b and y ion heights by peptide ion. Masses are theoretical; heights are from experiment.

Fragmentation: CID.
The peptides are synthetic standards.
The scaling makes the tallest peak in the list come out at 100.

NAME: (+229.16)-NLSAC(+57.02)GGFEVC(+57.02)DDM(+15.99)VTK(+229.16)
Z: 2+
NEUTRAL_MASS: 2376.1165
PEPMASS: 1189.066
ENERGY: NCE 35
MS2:
344.213 / 7 (b1)
376.276 / 17 (y1)
457.297 / 24 (b2)
477.323 / 30 (y2)
544.329 / 30 (b3)
576.392 / 13 (y3)
615.366 / 30 (b4)
723.427 / 44 (y4)
773.360 / 4 (y11++)
775.397 / 46 (b5)
801.871 / 2 (y12++)
832.418 / 15 (b6)
838.454 / 41 (y5)
889.440 / 35 (b7)
953.481 / 9 (y6)
960.921 / 2 (y15++)
1017.463 / 6 (y16++)
1036.508 / 39 (b8)
1113.512 / 44 (y7)
1165.551 / 74 (b9)
1212.580 / 19 (y8)
1264.619 / 54 (b10)
1341.623 / 19 (y9)
1424.650 / 20 (b11)
1488.691 / 9 (y10)
1539.677 / 96 (b12)
1545.713 / 7 (y11)
1602.734 / 15 (y12)
1654.704 / 100 (b13)
1762.765 / 17 (y13)
1801.739 / 4 (b14)
1833.802 / 9 (y14)
1900.808 / 9 (b15)
1920.834 / 17 (y15)
//

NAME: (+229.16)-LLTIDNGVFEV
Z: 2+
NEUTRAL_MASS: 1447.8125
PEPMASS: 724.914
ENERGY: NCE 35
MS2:
247.129 / 9 (y2)
343.254 / 9 (b1)
394.197 / 34 (y3)
456.338 / 11 (b2)
493.266 / 2 (y4)
550.287 / 4 (y5)
557.386 / 6 (b3)
664.330 / 9 (y6)
670.470 / 23 (b4)
779.357 / 15 (y7)
785.497 / 9 (b5)
892.441 / 2 (y8)
899.540 / 6 (b6)
956.561 / 9 (b7)
993.489 / 4 (y9)
1055.630 / 100 (b8)
1106.573 / 2 (y10)
1202.698 / 30 (b9)
//

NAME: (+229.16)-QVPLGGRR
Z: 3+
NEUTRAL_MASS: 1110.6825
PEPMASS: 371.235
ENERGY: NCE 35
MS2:
175.119 / 31 (y1)
194.624 / 1 (y3++)
223.135 / 13 (y4++)
279.677 / 2 (y5++)
328.204 / 52 (y6++)
331.220 / 6 (y2)
358.229 / 39 (b1)
377.738 / 5 (y7++)
388.242 / 6 (y3)
445.263 / 53 (y4)
457.297 / 100 (b2)
469.293 / 28 (b7++)
558.347 / 11 (y5)
655.400 / 6 (y6)
667.434 / 3 (b4)
724.456 / 1 (b5)
//

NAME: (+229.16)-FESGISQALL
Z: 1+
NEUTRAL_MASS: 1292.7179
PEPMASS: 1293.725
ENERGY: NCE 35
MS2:
377.239 / 2 (b1)
506.281 / 9 (b2)
593.313 / 7 (b3)
650.335 / 16 (b4)
763.419 / 29 (b5)
850.451 / 14 (b6)
978.509 / 36 (b7)
1049.547 / 79 (b8)
1162.631 / 100 (b9)
//

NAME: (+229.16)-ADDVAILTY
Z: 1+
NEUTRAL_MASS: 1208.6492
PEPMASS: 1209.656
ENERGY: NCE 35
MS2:
416.234 / 7 (b2)
531.261 / 43 (b3)
630.330 / 26 (b4)
701.367 / 69 (b5)
814.451 / 100 (b6)
909.456 / 1 (y8)
927.535 / 90 (b7)
1028.583 / 50 (b8)
//

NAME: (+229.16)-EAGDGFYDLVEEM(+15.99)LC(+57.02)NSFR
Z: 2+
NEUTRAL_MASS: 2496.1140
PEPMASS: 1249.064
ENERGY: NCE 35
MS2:
359.213 / 4 (b1)
409.219 / 2 (y3)
430.250 / 5 (b2)
487.271 / 5 (b3)
523.262 / 3 (y4)
601.252 / 5 (y9++)
602.298 / 100 (b4)
659.320 / 6 (b5)
683.293 / 6 (y5)
796.377 / 7 (y6)
806.388 / 14 (b6)
943.412 / 7 (y7)
948.419 / 2 (y15++)
969.452 / 14 (b7)
1072.455 / 11 (y8)
1084.479 / 97 (b8)
1197.562 / 17 (b9)
1201.498 / 11 (y9)
1296.631 / 25 (b10)
1300.566 / 6 (y10)
1413.650 / 31 (y11)
1425.674 / 19 (b11)
1528.677 / 6 (y12)
1554.716 / 15 (b12)
1691.740 / 5 (y13)
1701.752 / 2 (b13)
1814.836 / 6 (b14)
1838.809 / 1 (y14)
1895.830 / 27 (y15)
//

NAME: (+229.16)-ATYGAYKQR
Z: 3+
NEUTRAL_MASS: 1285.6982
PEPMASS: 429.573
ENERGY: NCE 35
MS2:
175.119 / 84 (y1)
216.140 / 9 (y3++)
297.672 / 44 (y4++)
301.207 / 19 (b1)
303.178 / 62 (y2)
333.190 / 34 (y5++)
361.701 / 50 (y6++)
402.255 / 100 (b2)
443.233 / 12 (y7++)
492.771 / 9 (b7++)
493.756 / 6 (y8++)
556.801 / 91 (b8++)
565.318 / 84 (b3)
594.336 / 78 (y4)
622.340 / 88 (b4)
665.373 / 25 (y5)
693.377 / 97 (b5)
722.394 / 19 (y6)
856.440 / 22 (b6)
//

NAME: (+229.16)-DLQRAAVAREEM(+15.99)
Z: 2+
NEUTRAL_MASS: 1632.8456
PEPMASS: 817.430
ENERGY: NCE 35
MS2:
345.197 / 13 (b1)
605.865 / 13 (b9++)
645.335 / 60 (y11++)
670.386 / 20 (b10++)
734.907 / 100 (b11++)
742.441 / 40 (b4)
//

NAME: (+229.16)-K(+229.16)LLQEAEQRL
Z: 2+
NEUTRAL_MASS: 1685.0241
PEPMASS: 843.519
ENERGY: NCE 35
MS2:
288.203 / 1 (y2)
416.262 / 35 (y3)
535.852 / 11 (b5++)
545.304 / 2 (y4)
550.309 / 2 (y9++)
571.371 / 9 (b6++)
587.428 / 35 (b1)
616.341 / 37 (y5)
635.892 / 16 (b7++)
699.922 / 22 (b8++)
700.512 / 31 (b2)
745.384 / 12 (y6)
777.972 / 100 (b9++)
813.596 / 28 (b3)
873.442 / 9 (y7)
941.655 / 18 (b4)
986.527 / 19 (y8)
1070.697 / 50 (b5)
1099.611 / 24 (y9)
1141.734 / 13 (b6)
1270.777 / 53 (b7)
1398.836 / 6 (b8)
//

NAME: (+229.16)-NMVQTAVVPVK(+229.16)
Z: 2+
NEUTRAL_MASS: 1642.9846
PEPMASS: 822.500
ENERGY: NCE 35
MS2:
344.213 / 6 (b1)
376.276 / 26 (y1)
475.344 / 16 (y2)
572.397 / 100 (y3)
574.322 / 19 (b3)
671.465 / 31 (y4)
702.381 / 16 (b4)
770.534 / 13 (y5)
803.428 / 16 (b5)
841.571 / 7 (y6)
874.465 / 17 (b6)
942.619 / 14 (y7)
973.534 / 44 (b7)
1070.677 / 14 (y8)
1072.602 / 62 (b8)
1169.745 / 6 (y9)
1268.723 / 6 (b10)
1300.786 / 4 (y10)
//

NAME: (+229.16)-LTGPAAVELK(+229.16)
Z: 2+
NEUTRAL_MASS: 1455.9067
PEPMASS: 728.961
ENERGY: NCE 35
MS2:
343.254 / 51 (b1)
376.276 / 44 (y1)
444.302 / 42 (b2)
489.360 / 73 (y2)
501.323 / 40 (b3)
557.837 / 1 (y9++)
598.376 / 4 (b4)
618.402 / 53 (y3)
669.413 / 32 (b5)
717.471 / 37 (y4)
740.450 / 38 (b6)
788.508 / 29 (y5)
839.519 / 35 (b7)
859.545 / 7 (y6)
956.598 / 58 (y7)
968.561 / 59 (b8)
1013.619 / 69 (y8)
1081.646 / 25 (b9)
1114.667 / 100 (y9)
//